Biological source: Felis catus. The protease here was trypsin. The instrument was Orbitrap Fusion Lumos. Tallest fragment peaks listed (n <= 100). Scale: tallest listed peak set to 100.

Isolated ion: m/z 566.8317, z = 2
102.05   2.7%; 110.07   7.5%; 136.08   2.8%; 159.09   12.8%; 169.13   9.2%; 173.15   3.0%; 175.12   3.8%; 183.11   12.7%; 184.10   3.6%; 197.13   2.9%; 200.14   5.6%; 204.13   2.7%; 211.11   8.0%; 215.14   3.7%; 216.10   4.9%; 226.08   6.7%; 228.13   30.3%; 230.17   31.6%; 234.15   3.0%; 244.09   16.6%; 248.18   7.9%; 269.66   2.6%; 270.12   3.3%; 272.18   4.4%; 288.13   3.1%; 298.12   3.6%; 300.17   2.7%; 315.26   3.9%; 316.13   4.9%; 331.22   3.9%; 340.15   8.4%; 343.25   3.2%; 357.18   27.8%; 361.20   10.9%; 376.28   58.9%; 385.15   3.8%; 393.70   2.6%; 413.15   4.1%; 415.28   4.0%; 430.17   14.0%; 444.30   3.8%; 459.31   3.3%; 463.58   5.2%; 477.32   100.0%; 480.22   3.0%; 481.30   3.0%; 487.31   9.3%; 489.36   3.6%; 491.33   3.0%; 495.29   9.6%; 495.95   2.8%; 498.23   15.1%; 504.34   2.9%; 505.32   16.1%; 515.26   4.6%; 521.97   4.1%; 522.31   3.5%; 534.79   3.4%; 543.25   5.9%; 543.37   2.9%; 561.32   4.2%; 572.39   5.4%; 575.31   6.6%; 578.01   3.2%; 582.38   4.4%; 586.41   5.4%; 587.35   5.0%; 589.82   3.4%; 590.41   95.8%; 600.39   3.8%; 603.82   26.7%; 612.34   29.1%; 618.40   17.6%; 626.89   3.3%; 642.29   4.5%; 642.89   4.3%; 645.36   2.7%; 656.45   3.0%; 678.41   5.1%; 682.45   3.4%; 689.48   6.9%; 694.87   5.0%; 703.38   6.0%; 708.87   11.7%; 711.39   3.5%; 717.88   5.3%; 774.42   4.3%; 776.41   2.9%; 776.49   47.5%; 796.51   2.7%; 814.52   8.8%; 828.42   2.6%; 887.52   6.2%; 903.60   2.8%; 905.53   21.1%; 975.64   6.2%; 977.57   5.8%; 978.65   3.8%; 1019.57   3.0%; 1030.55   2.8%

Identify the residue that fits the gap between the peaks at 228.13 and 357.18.
The spacing of 129.05 matches glutamate (E), whose residue mass is 129.04.

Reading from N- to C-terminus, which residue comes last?
Lysine [K].

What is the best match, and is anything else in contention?
INEWLTK(tmt) [confident, 99%]

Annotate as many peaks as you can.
{"102.05": "E immonium", "159.09": "W immonium", "197.13": "internal LT-18", "200.14": "a2", "211.11": "b2-17", "215.14": "internal LT", "216.10": "internal NE-28", "226.08": "internal NE-18", "228.13": "b2", "230.17": "tag ion", "244.09": "internal NE", "272.18": "internal WL-28", "288.13": "internal EW-28", "298.12": "internal EW-18", "300.17": "internal WL", "316.13": "internal EW", "340.15": "b3-17", "357.18": "b3", "376.28": "y1", "430.17": "internal NEW", "459.31": "y2-18", "477.32": "y2", "515.26": "a4", "543.25": "b4", "572.39": "y3-18", "590.41": "y3", "776.49": "y4", "887.52": "y5-18", "905.53": "y5", "1019.57": "y6"}

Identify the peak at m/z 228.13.
m/z 228.13 corresponds to b2, i.e. the first 2 residues (IN), charge 1+.

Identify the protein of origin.
Caldesmon 1 (CALD1, A0ABI7WYJ1), residues 743 to 749.

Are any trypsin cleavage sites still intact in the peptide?
It has none.